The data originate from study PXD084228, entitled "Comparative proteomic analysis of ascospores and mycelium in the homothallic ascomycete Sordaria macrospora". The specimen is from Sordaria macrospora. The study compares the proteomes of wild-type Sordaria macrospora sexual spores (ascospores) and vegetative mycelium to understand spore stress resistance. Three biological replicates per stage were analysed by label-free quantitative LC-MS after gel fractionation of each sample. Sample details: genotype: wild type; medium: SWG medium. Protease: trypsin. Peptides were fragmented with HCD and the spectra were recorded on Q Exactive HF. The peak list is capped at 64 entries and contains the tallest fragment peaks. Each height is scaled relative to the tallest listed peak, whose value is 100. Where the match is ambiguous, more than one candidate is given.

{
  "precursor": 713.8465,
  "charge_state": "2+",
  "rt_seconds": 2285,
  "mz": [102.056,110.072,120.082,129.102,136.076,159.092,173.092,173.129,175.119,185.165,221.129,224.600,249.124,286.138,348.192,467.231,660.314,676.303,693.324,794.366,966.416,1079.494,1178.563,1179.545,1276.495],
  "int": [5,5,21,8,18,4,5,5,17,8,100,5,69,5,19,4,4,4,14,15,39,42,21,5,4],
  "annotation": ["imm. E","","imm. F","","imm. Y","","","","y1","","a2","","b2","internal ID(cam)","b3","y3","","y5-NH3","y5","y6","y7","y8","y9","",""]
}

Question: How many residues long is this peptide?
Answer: Residue count: 11.

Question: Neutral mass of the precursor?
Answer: 1425.678 Da, calculated as (m/z − 1.00728) × 2.

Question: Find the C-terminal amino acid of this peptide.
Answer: Arginine, i.e. R.

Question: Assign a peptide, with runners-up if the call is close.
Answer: TFVID(cam)TPEYER
ID confidence: 90%